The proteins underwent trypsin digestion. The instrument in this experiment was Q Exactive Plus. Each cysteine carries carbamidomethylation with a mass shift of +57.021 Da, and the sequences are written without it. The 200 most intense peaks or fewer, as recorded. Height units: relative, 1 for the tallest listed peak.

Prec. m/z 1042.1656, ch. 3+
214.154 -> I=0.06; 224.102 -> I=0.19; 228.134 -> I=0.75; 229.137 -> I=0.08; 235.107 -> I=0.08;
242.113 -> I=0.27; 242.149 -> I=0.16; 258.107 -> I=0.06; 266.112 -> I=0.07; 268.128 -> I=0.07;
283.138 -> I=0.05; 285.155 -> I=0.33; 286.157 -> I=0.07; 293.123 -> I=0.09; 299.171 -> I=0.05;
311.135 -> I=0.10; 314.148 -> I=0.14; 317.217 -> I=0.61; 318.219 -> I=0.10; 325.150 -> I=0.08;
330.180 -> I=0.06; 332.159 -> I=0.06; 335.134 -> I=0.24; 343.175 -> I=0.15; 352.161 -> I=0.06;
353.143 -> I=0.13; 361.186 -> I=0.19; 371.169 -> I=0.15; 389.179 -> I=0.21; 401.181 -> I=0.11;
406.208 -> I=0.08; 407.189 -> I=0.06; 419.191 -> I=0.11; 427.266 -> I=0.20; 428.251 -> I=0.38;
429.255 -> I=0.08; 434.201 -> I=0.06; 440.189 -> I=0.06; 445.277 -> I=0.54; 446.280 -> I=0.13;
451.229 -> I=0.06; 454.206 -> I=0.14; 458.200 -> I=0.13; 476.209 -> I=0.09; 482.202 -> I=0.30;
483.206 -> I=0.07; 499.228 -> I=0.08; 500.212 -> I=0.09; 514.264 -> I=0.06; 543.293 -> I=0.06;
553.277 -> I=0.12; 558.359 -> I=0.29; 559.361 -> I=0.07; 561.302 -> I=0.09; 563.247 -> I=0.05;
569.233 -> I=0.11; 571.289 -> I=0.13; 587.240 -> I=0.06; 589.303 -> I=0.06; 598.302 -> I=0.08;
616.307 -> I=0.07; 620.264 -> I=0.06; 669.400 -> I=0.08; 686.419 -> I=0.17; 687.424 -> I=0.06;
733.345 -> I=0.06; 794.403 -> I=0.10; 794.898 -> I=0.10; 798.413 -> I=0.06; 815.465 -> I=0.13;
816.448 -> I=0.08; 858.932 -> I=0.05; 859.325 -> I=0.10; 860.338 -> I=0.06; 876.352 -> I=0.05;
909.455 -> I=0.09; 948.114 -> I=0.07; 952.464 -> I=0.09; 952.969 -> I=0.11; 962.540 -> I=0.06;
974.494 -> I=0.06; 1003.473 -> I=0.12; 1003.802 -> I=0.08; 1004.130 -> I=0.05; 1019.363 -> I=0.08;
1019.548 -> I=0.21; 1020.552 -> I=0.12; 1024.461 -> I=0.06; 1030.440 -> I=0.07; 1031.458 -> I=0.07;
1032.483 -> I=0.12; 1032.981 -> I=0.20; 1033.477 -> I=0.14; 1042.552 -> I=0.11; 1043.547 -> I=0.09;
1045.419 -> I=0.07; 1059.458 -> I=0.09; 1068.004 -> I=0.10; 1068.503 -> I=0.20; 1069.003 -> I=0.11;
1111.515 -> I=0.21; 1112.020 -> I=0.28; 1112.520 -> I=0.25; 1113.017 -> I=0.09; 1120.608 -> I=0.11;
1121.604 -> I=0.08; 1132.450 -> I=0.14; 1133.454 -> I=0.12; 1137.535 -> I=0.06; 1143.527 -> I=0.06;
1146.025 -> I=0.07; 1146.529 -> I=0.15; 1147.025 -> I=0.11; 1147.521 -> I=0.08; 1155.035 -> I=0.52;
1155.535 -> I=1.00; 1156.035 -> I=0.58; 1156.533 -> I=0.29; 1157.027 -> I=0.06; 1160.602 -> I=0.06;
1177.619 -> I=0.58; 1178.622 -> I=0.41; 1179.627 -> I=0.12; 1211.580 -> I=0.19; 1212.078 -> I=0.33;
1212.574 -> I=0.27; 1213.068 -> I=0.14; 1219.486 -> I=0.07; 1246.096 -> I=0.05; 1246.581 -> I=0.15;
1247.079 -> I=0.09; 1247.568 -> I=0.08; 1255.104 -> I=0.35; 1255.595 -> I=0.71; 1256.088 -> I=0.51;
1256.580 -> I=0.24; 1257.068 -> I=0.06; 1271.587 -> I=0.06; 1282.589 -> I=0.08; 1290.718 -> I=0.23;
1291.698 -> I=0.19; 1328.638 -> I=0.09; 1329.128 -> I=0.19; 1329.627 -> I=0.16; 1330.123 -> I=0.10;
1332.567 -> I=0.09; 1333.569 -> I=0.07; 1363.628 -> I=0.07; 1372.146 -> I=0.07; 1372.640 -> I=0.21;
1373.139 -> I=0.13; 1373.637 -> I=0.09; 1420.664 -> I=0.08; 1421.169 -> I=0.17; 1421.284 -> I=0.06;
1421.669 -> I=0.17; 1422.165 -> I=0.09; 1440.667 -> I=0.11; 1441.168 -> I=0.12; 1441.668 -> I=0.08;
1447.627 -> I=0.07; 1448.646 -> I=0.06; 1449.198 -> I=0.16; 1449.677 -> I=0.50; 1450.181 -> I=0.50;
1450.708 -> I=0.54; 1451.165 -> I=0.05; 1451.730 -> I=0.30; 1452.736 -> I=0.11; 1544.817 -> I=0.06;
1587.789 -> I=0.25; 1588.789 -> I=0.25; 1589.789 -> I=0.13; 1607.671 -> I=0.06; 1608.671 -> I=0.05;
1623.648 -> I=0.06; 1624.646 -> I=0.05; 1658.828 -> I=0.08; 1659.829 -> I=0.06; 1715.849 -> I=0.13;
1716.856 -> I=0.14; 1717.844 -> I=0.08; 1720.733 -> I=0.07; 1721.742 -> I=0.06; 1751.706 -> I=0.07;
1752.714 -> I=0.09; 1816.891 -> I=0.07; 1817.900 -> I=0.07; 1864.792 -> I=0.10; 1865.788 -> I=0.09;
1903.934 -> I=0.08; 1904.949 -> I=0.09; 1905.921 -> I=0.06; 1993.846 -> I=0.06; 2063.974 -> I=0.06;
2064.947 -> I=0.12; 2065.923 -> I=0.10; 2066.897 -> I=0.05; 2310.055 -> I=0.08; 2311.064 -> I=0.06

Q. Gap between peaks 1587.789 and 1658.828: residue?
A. The gap equals 71.039 and corresponds to alanine (A), which has a residue mass of 71.037.

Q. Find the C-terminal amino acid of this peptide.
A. Lysine, symbol K.

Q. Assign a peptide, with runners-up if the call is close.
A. VQGPSFSISSACSTGAHCIGTGFEQIQLGK (prob. 99%)

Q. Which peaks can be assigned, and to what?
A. 214.154 = internal QI-CO, 224.102 = internal GPS-H2O, 228.134 = b2, 229.137 = b2 M+1, 235.107 = internal SF, 242.113 = internal GPS, 242.149 = internal QI, 258.107 = internal EQ, 268.128 = b3-NH3, 283.138 = internal QGP, 285.155 = b3, 286.157 = b3 M+1, 299.171 = internal QLG, 314.148 = internal PSF-H2O, 317.217 = y3, 318.219 = y3 M+1, 332.159 = internal PSF, 389.179 = internal GPSF, 419.191 = internal PSFS, 427.266 = y4-H2O, 428.251 = y4-NH3, 429.255 = y4-NH3 M+1, 445.277 = y4, 446.280 = y4 M+1, 451.229 = b5-H2O, 558.359 = y5, 559.361 = y5 M+1, 589.303 = y11++, 598.302 = b6-H2O, 616.307 = b6, 669.400 = y6-NH3, 686.419 = y6, 687.424 = y6 M+1, 794.403 = y14++, 794.898 = y14++ M+1, 798.413 = b8-H2O, 815.465 = y7, 952.464 = y18++, 952.969 = y18++ M+1, 962.540 = y8, 1019.548 = y9, 1020.552 = y9 M+1, 1032.483 = y19++, 1032.981 = y19++ M+1, 1033.477 = y19++ M+2, 1068.004 = y20++, 1068.503 = y20++ M+1, 1069.003 = y20++ M+2, 1111.515 = y21++, 1112.020 = y21++ M+1, 1112.520 = y21++ M+2, 1113.017 = y21++ M+3, 1120.608 = y10, 1121.604 = y10 M+1, 1146.025 = y22-H2O++, 1146.529 = y22-H2O++ M+1, 1147.025 = y22-H2O++ M+2, 1147.521 = y22-H2O++ M+3, 1155.035 = y22++, 1155.535 = y22++ M+1, 1156.035 = y22++ M+2, 1156.533 = y22++ M+3, 1160.602 = y11-NH3, 1177.619 = y11, 1178.622 = y11 M+1, 1179.627 = y11 M+2, 1211.580 = y23++, 1212.078 = y23++ M+1, 1212.574 = y23++ M+2, 1213.068 = y23++ M+3, 1246.096 = y24-H2O++, 1246.581 = y24-NH3++, 1247.079 = y24-NH3++ M+1, 1255.104 = y24++, 1255.595 = y24++ M+1, 1256.088 = y24++ M+2, 1256.580 = y24++ M+3, 1290.718 = y12, 1328.638 = y25++, 1329.128 = y25++ M+1, 1329.627 = y25++ M+2, 1330.123 = y25++ M+3, 1363.628 = y26-NH3++, 1372.146 = y26++, 1372.640 = y26++ M+1, 1373.139 = y26++ M+2, 1373.637 = y26++ M+3, 1420.664 = y27++, 1421.169 = y27++ M+1, 1421.669 = y27++ M+2, 1422.165 = y27++ M+3, 1440.667 = y28-NH3++, 1441.168 = y28-NH3++ M+1, 1441.668 = y28-NH3++ M+2, 1449.198 = y28++, 1587.789 = y14, 1588.789 = y14 M+1, 1589.789 = y14 M+2, 1658.828 = y15, 1659.829 = y15 M+1, 1715.849 = y16, 1716.856 = y16 M+1, 1816.891 = y17, 1817.900 = y17 M+1, 1903.934 = y18, 1904.949 = y18 M+1, 2063.974 = y19, 2310.055 = b23, 2311.064 = b23 M+1

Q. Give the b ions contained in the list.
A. b2, b3, b6 and b23.